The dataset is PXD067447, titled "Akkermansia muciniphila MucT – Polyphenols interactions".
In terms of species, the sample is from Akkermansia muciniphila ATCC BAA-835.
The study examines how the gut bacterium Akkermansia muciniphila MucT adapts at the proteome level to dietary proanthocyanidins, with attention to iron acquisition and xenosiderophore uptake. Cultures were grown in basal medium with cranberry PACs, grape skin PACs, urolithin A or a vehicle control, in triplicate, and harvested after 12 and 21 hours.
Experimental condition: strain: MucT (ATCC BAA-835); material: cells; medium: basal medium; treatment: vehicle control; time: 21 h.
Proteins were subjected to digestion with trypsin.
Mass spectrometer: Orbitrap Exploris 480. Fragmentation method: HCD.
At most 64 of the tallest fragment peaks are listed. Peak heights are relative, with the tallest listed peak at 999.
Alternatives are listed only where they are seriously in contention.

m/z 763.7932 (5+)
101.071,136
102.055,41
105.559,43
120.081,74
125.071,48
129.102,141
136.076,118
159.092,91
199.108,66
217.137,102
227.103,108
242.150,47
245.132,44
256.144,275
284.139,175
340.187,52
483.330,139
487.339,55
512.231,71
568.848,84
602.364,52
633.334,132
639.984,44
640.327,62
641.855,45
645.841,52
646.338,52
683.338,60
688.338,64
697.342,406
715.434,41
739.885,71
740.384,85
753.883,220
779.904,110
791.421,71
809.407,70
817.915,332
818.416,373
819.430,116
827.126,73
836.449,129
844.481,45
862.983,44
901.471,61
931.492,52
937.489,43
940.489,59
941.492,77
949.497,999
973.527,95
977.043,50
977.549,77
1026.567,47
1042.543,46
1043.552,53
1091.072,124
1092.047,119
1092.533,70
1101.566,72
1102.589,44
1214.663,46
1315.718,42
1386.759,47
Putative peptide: KGALIKTDEGGYGCIQPWPELGDATLQEELDALRK (99%)
Modifications: none
Molecular formula: C168H268N44O55S
Precursor mass error: +1.3 ppm
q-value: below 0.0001
Protein: Enolase C-terminal domain-containing protein (Amuc_1816, B2UN23)
Location: 24-58
Observed mass: 3813.930 Da
Residues whose order the peaks leave open: K1-I5, K6-G13, P19-E20, G22-D23, L26-Q27, A32-K35
Annotation: 101.071: imm Q; 102.055: imm E; 120.081: b3-H2O++; 129.102: y1-H2O+; 136.076: imm Y; 159.092: imm W; 199.108: int(PE-CO); 227.103: int(PE); 242.150: int(IQ); 256.144: int(PW-CO); 284.139: int(PW); 340.187: int(PEL); 483.330: b5+; 487.339: y4+; 512.231: int(PELGD); 602.364: y5+; 633.334: y17+++; 639.984: b18+++; 645.841: b13++; 646.338: b13++ isotope; 688.338: b14-H2O++; 697.342: b14++; 715.434: y6+; 753.883: b15++; 779.904: y14++; 809.407: b16-NH3++; 817.915: b16++; 818.416: b16++ isotope; 836.449: y15++; 844.481: y7+; 940.489: y17-H2O++; 949.497: y17++; 973.527: y8+; 1042.543: y18++; 1091.072: y19++; 1214.663: y10+; 1315.718: y11+; 1386.759: y12+